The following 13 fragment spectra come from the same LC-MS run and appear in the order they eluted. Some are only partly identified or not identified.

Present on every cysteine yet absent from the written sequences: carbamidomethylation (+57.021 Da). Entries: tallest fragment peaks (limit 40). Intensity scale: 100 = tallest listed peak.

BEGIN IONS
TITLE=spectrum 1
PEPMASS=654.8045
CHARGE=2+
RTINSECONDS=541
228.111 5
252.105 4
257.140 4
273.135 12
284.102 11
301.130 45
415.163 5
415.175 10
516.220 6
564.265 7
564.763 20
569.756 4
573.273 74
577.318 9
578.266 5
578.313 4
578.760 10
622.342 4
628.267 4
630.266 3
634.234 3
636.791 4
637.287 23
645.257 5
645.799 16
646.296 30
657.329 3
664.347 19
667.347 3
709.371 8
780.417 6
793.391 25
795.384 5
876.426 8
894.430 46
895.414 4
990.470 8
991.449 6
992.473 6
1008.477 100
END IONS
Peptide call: YHNTESTMAVR
Confidence: confident
Also possible: none
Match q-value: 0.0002
Measured neutral mass: 1307.594 Da
Labelled peaks: 577.32 -> y5, 664.35 -> y6, 793.39 -> y7, 894.43 -> y8, 1008.48 -> y9, 573.27 -> y10++, 301.13 -> b2, 415.18 -> b3, 516.22 -> b4, 645.26 -> b5, 876.43 -> y8-H2O, 990.47 -> y9-H2O, 991.45 -> y9-NH3, 564.27 -> y10-H2O++, 564.76 -> y10-NH3++, 273.14 -> a2, 645.80 -> parent-H2O++, 646.30 -> parent-NH3++

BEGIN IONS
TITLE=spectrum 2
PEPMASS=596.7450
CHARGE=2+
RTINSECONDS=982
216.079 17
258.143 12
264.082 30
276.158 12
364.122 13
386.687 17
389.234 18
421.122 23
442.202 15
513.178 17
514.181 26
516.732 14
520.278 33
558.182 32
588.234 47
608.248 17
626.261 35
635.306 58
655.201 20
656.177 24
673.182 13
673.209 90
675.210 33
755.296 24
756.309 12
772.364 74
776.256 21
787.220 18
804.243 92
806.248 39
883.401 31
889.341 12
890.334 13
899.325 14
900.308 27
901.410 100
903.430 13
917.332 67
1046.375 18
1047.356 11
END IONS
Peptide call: CMEHDMLEK
Confidence: confident
Also possible: none
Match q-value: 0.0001
Measured neutral mass: 1191.475 Da
Labelled peaks: 276.16 -> y2, 389.23 -> y3, 520.28 -> y4, 635.31 -> y5, 772.36 -> y6, 386.69 -> y6++, 901.41 -> y7, 516.73 -> y8++, 421.12 -> b3, 558.18 -> b4, 673.21 -> b5, 804.24 -> b6, 917.33 -> b7, 1046.38 -> b8, 258.14 -> y2-H2O, 883.40 -> y7-H2O, 442.20 -> y7-H2O++, 655.20 -> b5-H2O, 899.33 -> b7-H2O, 264.08 -> a2, 776.26 -> a6, 889.34 -> a7, 588.23 -> parent-NH3++, 513.18 -> int. MEHD

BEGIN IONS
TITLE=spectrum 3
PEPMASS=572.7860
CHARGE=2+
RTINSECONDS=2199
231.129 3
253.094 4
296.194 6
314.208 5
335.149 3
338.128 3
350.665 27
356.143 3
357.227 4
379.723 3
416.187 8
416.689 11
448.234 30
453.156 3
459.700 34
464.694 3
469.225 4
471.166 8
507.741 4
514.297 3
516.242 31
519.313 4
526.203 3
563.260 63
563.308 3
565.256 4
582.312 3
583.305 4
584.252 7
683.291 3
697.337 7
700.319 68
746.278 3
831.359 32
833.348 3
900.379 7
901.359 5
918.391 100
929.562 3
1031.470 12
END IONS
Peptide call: LLSMHDLCR
Confidence: confident
Also possible: none
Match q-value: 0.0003
Measured neutral mass: 1143.557 Da
Labelled peaks: 335.15 -> y2, 448.23 -> y3, 563.26 -> y4, 700.32 -> y5, 350.67 -> y5++, 831.36 -> y6, 416.19 -> y6++, 918.39 -> y7, 459.70 -> y7++, 1031.47 -> y8, 516.24 -> y8++, 314.21 -> b3, 582.31 -> b5, 697.34 -> b6, 683.29 -> y5-NH3, 900.38 -> y7-H2O, 901.36 -> y7-NH3, 296.19 -> b3-H2O, 253.09 -> int. HD, 469.23 -> int. LSMH, 471.17 -> int. SMHD

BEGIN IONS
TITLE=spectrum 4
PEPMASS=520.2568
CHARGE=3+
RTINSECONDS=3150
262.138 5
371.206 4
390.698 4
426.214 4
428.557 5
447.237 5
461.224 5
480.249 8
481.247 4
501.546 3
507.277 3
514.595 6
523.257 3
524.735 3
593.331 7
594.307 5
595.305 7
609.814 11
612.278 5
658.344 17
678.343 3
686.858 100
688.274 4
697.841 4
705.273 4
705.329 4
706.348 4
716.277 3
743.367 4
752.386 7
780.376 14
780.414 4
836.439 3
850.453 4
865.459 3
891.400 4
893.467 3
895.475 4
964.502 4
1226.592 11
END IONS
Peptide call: GEGPDRPAWLAFDK
Confidence: confident
Also possible: none
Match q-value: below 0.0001
Measured neutral mass: 1557.749 Da
Labelled peaks: 262.14 -> y2, 480.25 -> y4, 593.33 -> y5, 850.45 -> y7, 609.81 -> y10++, 658.34 -> y11++, 686.86 -> y12++, 612.28 -> b6, 780.38 -> b8, 678.34 -> y12-NH3++, 697.84 -> b13-H2O++, 514.60 -> parent-NH3+++, 426.21 -> int. GPDR

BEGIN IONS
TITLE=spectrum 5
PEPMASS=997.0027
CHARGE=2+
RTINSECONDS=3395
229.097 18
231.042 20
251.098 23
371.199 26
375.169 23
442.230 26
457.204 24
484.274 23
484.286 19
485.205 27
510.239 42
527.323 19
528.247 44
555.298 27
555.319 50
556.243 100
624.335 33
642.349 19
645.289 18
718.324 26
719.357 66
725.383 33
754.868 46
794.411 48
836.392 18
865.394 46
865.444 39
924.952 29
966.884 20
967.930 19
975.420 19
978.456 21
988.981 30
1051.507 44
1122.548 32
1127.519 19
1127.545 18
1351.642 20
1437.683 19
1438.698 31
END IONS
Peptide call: AALDLASTQADAAYEQVQK
Confidence: tentative
Also possible: AALDIASTQADAAYEQVQK [tentative]
Leucine and isoleucine cannot be told apart here.
Measured neutral mass: 1991.991 Da
Labelled peaks under the best match: 794.41 -> y6, 865.44 -> y7, 1051.51 -> y9, 1122.55 -> y10, 1351.64 -> y12, 1438.70 -> y13, 371.20 -> b4, 484.27 -> b5, 555.32 -> b6, 642.35 -> b7, 624.34 -> b7-H2O, 725.38 -> b8-H2O, 527.32 -> a6

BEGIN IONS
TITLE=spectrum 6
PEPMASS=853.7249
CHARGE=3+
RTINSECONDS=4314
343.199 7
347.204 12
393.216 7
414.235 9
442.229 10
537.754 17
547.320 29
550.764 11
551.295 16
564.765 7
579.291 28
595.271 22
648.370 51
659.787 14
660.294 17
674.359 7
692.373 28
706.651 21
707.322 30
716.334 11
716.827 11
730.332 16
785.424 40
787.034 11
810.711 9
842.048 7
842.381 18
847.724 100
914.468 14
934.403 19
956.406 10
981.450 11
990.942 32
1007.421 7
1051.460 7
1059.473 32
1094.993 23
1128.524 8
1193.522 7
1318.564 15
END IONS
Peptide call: EAGLAHLCEFIEDCEHTSLATR
Confidence: confident
Also possible: none
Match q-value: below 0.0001
Measured neutral mass: 2558.153 Da
Labelled peaks: 347.20 -> y3, 547.32 -> y5, 648.37 -> y6, 785.42 -> y7, 393.22 -> y7++, 914.47 -> y8, 537.75 -> y9++, 595.27 -> y10++, 1318.56 -> y11, 659.79 -> y11++, 716.33 -> y12++, 934.40 -> y15++, 990.94 -> y16++, 1059.47 -> y17++, 1094.99 -> y18++, 787.03 -> y20+++, 810.71 -> y21+++, 442.23 -> b5, 579.29 -> b6, 692.37 -> b7, 981.45 -> b9, 1128.52 -> b10, 564.77 -> b10++, 956.41 -> b16++, 707.32 -> y12-H2O++, 674.36 -> b7-H2O, 414.24 -> a5, 551.30 -> a6, 847.72 -> parent-H2O+++, 660.29 -> y11++ isotope

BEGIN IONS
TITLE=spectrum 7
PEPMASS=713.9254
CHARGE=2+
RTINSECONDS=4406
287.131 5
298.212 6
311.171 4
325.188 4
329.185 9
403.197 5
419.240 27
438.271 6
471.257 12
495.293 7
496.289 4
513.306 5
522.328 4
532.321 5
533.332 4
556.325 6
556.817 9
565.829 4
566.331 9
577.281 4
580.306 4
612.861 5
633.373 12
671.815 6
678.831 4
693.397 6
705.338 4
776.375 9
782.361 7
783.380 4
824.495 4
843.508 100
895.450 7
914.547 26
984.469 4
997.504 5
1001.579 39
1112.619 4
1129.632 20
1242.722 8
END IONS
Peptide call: AIIQSAPLTIPFR
Confidence: fairly confident
Also possible: none
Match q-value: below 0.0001
Measured neutral mass: 1425.836 Da
Labelled peaks: 419.24 -> y3, 532.32 -> y4, 633.37 -> y5, 843.51 -> y7, 914.55 -> y8, 1001.58 -> y9, 1129.63 -> y10, 1242.72 -> y11, 298.21 -> b3, 513.31 -> b5, 1112.62 -> y10-NH3, 612.86 -> y11-H2O++, 495.29 -> b5-H2O, 566.33 -> b6-H2O, 522.33 -> int. PLTIP

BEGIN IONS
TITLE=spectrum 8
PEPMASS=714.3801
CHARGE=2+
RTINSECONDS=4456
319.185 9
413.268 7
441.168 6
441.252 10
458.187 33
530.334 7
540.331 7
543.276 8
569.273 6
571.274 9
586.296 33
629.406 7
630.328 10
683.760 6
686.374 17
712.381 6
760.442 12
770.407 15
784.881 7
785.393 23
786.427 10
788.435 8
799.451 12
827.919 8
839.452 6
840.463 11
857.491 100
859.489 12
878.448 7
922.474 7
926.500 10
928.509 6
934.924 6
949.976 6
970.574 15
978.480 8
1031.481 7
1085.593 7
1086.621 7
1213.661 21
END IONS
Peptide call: DVGADIPMVLVGNK
Confidence: confident
Also possible: none
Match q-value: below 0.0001
Measured neutral mass: 1426.746 Da
Labelled peaks: 530.33 -> y5, 629.41 -> y6, 760.44 -> y7, 857.49 -> y8, 970.57 -> y9, 1085.59 -> y10, 1213.66 -> y12, 458.19 -> b5, 571.27 -> b6, 840.46 -> y8-NH3, 543.28 -> a6, 441.25 -> int. IPMV

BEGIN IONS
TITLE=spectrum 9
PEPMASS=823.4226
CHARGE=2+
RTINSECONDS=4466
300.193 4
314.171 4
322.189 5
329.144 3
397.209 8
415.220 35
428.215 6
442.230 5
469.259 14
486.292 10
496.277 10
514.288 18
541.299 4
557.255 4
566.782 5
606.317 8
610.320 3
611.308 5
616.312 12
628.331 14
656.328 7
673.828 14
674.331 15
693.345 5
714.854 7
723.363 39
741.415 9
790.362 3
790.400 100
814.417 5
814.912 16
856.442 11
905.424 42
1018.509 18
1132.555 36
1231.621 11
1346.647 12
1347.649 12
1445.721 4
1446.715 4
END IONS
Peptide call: TVVDVNLDPSHFFR
Confidence: confident
Also possible: none
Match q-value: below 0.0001
Measured neutral mass: 1644.831 Da
Labelled peaks: 322.19 -> y2, 469.26 -> y3, 606.32 -> y4, 693.35 -> y5, 790.40 -> y6, 905.42 -> y7, 1018.51 -> y8, 1132.56 -> y9, 566.78 -> y9++, 1231.62 -> y10, 616.31 -> y10++, 1346.65 -> y11, 673.83 -> y11++, 1445.72 -> y12, 723.36 -> y12++, 300.19 -> b3, 415.22 -> b4, 514.29 -> b5, 628.33 -> b6, 741.42 -> b7, 856.44 -> b8, 714.85 -> y12-NH3++, 397.21 -> b4-H2O, 496.28 -> b5-H2O, 610.32 -> b6-H2O, 611.31 -> b6-NH3, 486.29 -> a5, 814.42 -> parent-H2O++, 814.91 -> parent-NH3++, 314.17 -> int. VVD, 329.14 -> int. DVN, 428.22 -> int. VDVN, 442.23 -> int. DVNL, 674.33 -> y11++ isotope, 1347.65 -> y11 isotope, 1446.72 -> y12 isotope

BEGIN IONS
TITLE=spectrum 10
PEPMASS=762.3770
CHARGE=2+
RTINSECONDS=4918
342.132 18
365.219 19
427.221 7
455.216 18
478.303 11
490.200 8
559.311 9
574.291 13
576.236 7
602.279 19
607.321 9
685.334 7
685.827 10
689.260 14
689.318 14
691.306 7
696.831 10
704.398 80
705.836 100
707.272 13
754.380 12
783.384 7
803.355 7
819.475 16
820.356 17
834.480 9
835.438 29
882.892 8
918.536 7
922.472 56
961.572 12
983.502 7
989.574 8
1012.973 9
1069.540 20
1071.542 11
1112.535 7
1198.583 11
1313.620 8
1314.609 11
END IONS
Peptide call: LPDEFSMPELFAK
Confidence: confident
Also possible: none
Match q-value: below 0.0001
Measured neutral mass: 1522.739 Da
Labelled peaks: 365.22 -> y3, 478.30 -> y4, 704.40 -> y6, 835.44 -> y7, 922.47 -> y8, 1069.54 -> y9, 1198.58 -> y10, 1313.62 -> y11, 705.84 -> y12++, 455.22 -> b4, 602.28 -> b5, 689.32 -> b6, 820.36 -> b7, 696.83 -> y12-H2O++, 427.22 -> a4, 574.29 -> a5, 342.13 -> int. PDE, 707.27 -> int. PDEFSM

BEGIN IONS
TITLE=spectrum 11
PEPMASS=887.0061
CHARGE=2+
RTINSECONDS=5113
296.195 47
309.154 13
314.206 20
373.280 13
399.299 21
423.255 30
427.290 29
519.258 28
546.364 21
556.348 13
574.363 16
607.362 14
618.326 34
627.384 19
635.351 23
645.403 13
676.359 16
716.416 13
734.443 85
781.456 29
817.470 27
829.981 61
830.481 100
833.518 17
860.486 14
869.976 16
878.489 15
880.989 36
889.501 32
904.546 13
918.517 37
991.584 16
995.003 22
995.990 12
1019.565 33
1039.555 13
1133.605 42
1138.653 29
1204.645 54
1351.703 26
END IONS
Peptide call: NPPINVFSAVPTIYIK
Confidence: confident
Also possible: none
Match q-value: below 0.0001
Measured neutral mass: 1771.998 Da
Labelled peaks: 423.26 -> y3, 734.44 -> y6, 833.52 -> y7, 904.55 -> y8, 991.58 -> y9, 1138.65 -> y10, 781.46 -> y14++, 829.98 -> y15++, 309.15 -> b3, 635.35 -> b6, 1039.56 -> b10, 519.26 -> b5-NH3, 618.33 -> b6-NH3, 878.49 -> parent-NH3++, 830.48 -> y15++ isotope

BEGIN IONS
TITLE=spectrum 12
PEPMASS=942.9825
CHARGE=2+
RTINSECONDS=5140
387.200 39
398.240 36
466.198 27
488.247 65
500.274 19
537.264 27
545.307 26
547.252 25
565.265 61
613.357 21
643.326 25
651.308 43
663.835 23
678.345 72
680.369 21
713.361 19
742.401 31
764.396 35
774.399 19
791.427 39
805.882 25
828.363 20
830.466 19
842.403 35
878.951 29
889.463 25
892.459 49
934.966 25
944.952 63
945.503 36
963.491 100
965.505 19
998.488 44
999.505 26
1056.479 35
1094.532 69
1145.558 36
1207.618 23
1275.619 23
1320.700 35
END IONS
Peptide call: STNYVLLMAQLYTPDR
Confidence: confident
Also possible: none
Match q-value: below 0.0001
Measured neutral mass: 1883.950 Da
Labelled peaks: 387.20 -> y3, 488.25 -> y4, 651.31 -> y5, 764.40 -> y6, 892.46 -> y7, 963.49 -> y8, 1094.53 -> y9, 1207.62 -> y10, 1320.70 -> y11, 466.20 -> b4, 565.27 -> b5, 678.35 -> b6, 791.43 -> b7, 547.25 -> b5-H2O, 774.40 -> b7-NH3, 537.26 -> a5

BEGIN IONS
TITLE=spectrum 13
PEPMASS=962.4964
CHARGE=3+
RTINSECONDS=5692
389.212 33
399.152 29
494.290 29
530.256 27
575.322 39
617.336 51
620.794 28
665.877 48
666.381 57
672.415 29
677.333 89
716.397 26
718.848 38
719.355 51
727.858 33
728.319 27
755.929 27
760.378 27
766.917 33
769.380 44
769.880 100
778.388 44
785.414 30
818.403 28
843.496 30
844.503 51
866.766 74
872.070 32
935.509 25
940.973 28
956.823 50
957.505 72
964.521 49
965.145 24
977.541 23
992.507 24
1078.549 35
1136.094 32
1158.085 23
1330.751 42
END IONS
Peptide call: IDGHVHSSFPYITTPLNYIIPEMLK
Confidence: fairly confident
Also possible: none
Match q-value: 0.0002
Measured neutral mass: 2884.467 Da
Labelled peaks: 617.34 -> y5, 843.50 -> y7, 1330.75 -> y11, 665.88 -> y11++, 716.40 -> y12++, 766.92 -> y13++, 620.79 -> b11++, 677.33 -> b12++, 727.86 -> b13++, 778.39 -> b14++, 1078.55 -> b19++, 530.26 -> b10-H2O++, 718.85 -> b13-H2O++, 769.38 -> b14-H2O++, 956.82 -> parent-NH3+++, 666.38 -> y11++ isotope, 719.36 -> b13-H2O++ isotope

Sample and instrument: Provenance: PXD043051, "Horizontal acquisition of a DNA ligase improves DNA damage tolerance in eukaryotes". Sample: Adineta vaga. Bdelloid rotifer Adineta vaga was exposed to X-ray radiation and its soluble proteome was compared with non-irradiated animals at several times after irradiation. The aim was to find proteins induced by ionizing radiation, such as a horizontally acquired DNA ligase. Conditions of this sample: material: whole animal soluble protein extract. The proteins underwent trypsin digestion. The instrument was timsTOF Pro.